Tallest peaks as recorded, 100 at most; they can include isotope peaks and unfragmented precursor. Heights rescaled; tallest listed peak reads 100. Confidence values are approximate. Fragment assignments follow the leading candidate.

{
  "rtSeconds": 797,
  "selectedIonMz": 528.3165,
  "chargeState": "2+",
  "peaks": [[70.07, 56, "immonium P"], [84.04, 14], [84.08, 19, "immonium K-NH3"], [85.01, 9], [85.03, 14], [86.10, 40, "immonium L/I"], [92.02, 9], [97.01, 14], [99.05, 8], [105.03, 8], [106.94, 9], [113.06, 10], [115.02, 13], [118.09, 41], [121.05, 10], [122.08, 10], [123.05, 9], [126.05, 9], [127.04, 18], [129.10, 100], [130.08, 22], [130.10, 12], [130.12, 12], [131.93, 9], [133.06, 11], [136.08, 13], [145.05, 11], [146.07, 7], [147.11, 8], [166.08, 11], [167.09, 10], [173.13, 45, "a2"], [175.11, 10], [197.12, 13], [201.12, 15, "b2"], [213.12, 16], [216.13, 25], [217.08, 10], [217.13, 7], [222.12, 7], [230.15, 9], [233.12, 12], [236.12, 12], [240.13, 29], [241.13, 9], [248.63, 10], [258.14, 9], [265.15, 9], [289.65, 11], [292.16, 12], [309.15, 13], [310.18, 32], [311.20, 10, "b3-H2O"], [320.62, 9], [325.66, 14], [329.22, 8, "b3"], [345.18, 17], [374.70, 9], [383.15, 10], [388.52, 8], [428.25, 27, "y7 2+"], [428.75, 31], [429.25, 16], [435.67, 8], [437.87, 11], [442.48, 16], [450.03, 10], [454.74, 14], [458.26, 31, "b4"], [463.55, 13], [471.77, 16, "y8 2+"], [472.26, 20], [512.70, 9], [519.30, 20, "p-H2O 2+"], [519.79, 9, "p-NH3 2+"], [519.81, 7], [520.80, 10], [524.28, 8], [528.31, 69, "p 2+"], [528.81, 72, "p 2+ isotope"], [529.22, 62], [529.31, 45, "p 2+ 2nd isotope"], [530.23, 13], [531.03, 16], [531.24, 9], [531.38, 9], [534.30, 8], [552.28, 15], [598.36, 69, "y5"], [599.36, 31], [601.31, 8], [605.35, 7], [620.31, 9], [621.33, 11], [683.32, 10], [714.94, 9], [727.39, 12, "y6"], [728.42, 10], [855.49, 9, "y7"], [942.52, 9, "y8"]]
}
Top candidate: ISKEPNVIR
P(correct): 95%
Modifications: none; Formula: C46H82N14O14; Theoretical neutral mass: 1054.6135 Da; Precursor mass error: +4.7 ppm; Share of listed intensity explained: 33%; Cleavages seen: 4 of 8; Specificity: one end was not made by the enzyme

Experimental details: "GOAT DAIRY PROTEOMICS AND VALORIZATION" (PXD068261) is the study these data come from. Sample origin: Capra hircus. Recorded for this sample: strain: Murciano-Granadina; material: mature milk whey; time: full lactation; method: reversed-phase LC-MS/MS, positive mode, Q-TOF. Enzyme used for proteolysis: trypsin.